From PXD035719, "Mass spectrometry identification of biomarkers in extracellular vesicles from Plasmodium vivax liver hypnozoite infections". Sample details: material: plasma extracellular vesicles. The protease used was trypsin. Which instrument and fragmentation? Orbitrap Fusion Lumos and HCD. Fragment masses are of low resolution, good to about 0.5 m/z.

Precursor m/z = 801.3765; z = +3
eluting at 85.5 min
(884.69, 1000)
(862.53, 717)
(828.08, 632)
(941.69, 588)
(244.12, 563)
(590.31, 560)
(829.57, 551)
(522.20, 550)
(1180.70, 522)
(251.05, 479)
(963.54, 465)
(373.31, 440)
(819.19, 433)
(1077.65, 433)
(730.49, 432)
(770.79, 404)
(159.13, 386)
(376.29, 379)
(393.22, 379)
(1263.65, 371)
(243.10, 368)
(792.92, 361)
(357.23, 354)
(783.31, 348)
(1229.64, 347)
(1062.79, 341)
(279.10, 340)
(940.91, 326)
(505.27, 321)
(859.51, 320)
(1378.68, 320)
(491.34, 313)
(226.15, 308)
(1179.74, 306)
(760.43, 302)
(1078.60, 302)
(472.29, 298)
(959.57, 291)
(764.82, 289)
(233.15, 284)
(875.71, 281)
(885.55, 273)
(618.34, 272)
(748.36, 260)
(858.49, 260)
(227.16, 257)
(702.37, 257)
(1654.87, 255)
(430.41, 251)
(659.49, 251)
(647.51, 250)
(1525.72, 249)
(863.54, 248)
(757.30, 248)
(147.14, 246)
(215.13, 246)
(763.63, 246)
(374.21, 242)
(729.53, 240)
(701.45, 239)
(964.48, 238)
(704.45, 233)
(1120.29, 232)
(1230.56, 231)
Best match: YDNEIIEFDWNTGTNVDTKK
How sure: confident
Could also be: none found
Elemental formula: C106H156N26O38 | Monoisotopic mass: 2401.1074 Da | Precursor error: +0.1 ppm | Bonds covered: 17 of 19 | Precursor neutral mass: 2401.108 Da | Residues whose order the peaks leave open: G13-T14, T18-K19
Matched peaks:
| m/z | ion |
|---|---|
| 147.14 | y1 |
| 376.29 | y3 |
| 491.34 | y4 |
| 590.31 | y5 |
| 704.45 | y6 |
| 862.53 | y8 |
| 963.54 | y9 |
| 1077.65 | y10 |
| 1263.65 | y11 |
| 1378.68 | y12 |
| 1525.72 | y13 |
| 763.63 | y13++ |
| 1654.87 | y14 |
| 828.08 | y14++ |
| 884.69 | y15++ |
| 940.91 | y16++ |
| 1062.79 | y18++ |
| 1120.29 | y19++ |
| 279.10 | b2 |
| 393.22 | b3 |
| 522.20 | b4 |
| 748.36 | b6 |
| 770.79 | b12++ |
| 618.34 | b5-NH3 |
| 251.05 | a2 |
| 159.13 | imm. W |
| 863.54 | y8 isotope |
| 964.48 | y9 isotope |
| 1078.60 | y10 isotope |